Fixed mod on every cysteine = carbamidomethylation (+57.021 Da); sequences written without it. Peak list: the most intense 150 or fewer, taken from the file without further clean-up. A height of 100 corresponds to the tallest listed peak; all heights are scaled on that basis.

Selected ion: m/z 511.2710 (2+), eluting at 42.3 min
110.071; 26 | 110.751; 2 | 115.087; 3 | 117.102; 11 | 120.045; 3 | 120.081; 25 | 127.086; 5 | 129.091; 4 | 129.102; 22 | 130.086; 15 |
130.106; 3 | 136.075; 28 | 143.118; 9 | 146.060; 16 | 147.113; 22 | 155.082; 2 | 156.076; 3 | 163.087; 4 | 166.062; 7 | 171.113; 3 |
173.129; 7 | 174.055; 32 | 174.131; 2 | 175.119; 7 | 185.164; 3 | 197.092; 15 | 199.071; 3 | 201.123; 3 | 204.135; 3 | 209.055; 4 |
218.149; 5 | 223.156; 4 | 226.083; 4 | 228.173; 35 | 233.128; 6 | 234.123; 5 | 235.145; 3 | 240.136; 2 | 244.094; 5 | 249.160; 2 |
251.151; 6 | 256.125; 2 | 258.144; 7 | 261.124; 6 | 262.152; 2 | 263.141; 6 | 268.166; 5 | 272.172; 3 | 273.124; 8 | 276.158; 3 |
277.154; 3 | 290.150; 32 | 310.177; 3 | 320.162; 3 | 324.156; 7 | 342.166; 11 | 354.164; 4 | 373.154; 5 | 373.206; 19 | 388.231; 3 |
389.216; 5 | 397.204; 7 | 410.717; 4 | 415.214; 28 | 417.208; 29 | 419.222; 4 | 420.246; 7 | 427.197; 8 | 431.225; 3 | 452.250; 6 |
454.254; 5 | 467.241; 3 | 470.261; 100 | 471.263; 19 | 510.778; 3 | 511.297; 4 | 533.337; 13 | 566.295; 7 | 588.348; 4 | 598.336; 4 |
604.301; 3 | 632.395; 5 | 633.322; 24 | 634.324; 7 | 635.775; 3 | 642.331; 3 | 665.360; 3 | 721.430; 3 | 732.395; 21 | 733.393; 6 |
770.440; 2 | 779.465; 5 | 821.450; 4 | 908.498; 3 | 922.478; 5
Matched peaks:
mz,ion
147.113,y1
276.158,y2
373.206,y3
470.261,y4
633.322,y5
732.395,y6
922.478,y7
290.150,b2
389.216,b3
129.102,y1-18
130.086,y1-17
258.144,y2-18
452.250,y4-18
262.152,a2
324.156,PPE internal
136.075,imm Y
130.106,y1-18+i
471.263,y4+i
634.324,y5+i
733.393,y6+i
Peptide: VW(kyn)VYPPEK
Certainty: fairly confident
Not ruled out: n/a
Modified residues: oxidation to kynurenine on W2
Formula: C50H72N10O13
Calculated monoisotopic mass: 1020.5280 Da
Precursor error: -0.6 ppm
Explained intensity: 41%
Bonds covered: 7 of 7
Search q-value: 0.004
From protein: Hemopexin (HPX, P02790)
Protein positions: 116-123
Taxon: Homo sapiens
Measured neutral mass: 1020.527 Da

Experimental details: Origin (species): Homo sapiens. Proteins were digested with trypsin. Fragmentation technique: HCD.